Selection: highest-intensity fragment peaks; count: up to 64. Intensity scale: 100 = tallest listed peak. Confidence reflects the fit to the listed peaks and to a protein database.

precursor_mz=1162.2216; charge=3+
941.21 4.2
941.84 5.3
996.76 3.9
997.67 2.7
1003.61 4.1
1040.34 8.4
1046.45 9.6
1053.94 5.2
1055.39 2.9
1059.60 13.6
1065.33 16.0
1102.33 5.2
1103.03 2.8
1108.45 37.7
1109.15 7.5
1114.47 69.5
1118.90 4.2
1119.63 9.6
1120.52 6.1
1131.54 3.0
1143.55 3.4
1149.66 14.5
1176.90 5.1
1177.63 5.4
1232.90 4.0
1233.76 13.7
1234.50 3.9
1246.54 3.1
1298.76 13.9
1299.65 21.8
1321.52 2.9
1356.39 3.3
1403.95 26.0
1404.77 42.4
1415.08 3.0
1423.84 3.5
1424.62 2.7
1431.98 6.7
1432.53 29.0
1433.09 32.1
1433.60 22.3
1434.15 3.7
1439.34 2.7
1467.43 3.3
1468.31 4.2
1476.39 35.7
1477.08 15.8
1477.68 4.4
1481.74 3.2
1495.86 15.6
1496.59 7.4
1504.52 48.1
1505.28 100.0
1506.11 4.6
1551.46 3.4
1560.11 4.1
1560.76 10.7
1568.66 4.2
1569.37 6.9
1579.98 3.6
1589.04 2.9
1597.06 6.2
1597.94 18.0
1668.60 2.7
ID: AAFGQ(+0.98)GSGPIMLDEVQCTGTEASLADCKSLGWLK
Conf.: 45%
Alternatives: AAFGQGSGPIMLDEVQCTGTEASLADCKSLGWLK with an M+1 precursor (30%)
The extra dalton could be deamidation or an isotope peak.
Precursor neutral mass: 3483.643 Da
Peak labels, assuming the first:
y29++: 1505.28
b12-NH3: 1114.47
y26++: 1404.77
y28++: 1476.39
y27++: 1433.09
y24++: 1299.65
y11: 1233.76
y30-H2O++: 1560.76
y22++: 1177.63
y25++: 1356.39
b13: 1246.54
b12: 1131.54

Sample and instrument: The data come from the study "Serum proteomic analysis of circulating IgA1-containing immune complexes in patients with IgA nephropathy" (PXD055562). This one is from Homo sapiens. The study asks which serum proteins travel with IgA1 in circulating immune complexes in IgA nephropathy. Serum IgA1 from patients and healthy controls was purified and separated by size exclusion chromatography into three molecular forms: immune complexes, polymeric IgA1 and monomeric IgA1. Each form was proteolytically digested and its proteome profiled by LC-MS. Digest: trypsin. Data acquired on LTQ Orbitrap Velos. Expect fragment mass errors of up to 0.5 m/z.